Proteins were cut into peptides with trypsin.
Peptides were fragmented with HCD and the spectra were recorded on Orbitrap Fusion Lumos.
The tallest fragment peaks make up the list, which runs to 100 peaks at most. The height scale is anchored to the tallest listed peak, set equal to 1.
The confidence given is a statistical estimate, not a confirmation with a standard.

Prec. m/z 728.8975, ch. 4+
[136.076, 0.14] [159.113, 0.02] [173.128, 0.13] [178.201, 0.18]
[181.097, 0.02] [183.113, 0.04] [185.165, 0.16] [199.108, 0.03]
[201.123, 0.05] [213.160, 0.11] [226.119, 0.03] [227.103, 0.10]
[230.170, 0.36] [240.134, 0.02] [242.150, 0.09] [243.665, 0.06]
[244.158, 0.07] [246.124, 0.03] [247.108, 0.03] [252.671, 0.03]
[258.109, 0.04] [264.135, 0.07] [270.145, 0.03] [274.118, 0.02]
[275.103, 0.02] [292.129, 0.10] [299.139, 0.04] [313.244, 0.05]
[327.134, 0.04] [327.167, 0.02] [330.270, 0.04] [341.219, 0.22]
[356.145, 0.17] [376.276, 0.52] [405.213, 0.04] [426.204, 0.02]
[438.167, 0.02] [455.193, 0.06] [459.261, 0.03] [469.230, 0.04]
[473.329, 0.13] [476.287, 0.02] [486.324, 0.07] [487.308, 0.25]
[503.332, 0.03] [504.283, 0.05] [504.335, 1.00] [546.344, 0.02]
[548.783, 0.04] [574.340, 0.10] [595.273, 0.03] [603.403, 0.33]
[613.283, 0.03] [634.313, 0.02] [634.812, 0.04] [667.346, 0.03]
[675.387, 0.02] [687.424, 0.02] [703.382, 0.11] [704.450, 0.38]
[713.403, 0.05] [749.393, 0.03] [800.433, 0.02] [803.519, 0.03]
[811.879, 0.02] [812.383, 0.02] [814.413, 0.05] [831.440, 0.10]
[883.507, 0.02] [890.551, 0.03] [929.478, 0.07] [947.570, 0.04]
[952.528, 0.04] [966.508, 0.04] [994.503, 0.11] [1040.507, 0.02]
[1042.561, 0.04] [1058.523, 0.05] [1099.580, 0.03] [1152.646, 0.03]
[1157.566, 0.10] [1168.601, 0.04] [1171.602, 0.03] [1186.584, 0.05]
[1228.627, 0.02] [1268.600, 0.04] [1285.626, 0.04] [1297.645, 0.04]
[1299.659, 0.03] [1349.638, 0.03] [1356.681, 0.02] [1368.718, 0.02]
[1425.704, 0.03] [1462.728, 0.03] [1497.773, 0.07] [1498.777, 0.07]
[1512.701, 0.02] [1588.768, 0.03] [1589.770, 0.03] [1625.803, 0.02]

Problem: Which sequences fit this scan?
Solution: VLQYYQESEK[TMT6plex]PEELGSVTVQK[TMT6plex] [high, 99%]

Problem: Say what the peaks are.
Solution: 376.276: y1 | 504.335: y2 | 252.671: y2^2 | 603.403: y3 | 704.450: y4 | 803.519: y5 | 890.551: y6 | 947.570: y7 | 213.160: b2 | 341.219: b3 | 504.283: b4 | 667.346: b5 | 1497.773: b10 | 749.393: b10^2 | 486.324: y2-18 | 487.308: y2-17 | 244.158: y2-17^2 | 687.424: y4-17 | 185.165: a2 | 476.287: a4 | 173.128: VT-28 internal | 183.113: VT-18 internal | 199.108: PE-28 internal | 201.123: VT internal | 227.103: PE internal | 242.150: LQ internal | 258.109: QE internal | 264.135: QY-28 internal | 292.129: QY internal | 299.139: YY-28 internal | 327.134: YY internal | 356.145: PEE internal | 405.213: LQY internal | 455.193: QYY internal | 469.230: PEEL internal | 574.340: SEK[TMT6plex] internal | 613.283: PEELGS internal | 703.382: ESEK[TMT6plex] internal | 713.403: EK[TMT6plex]PE internal | 136.076: immonium Y | 230.170: cleaved tag | 1498.777: b10 M+1

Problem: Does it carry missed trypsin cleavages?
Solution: None were missed.

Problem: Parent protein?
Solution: Mitochondrial carrier homolog 2 (Mtch2, Q791V5), residues 91 to 111.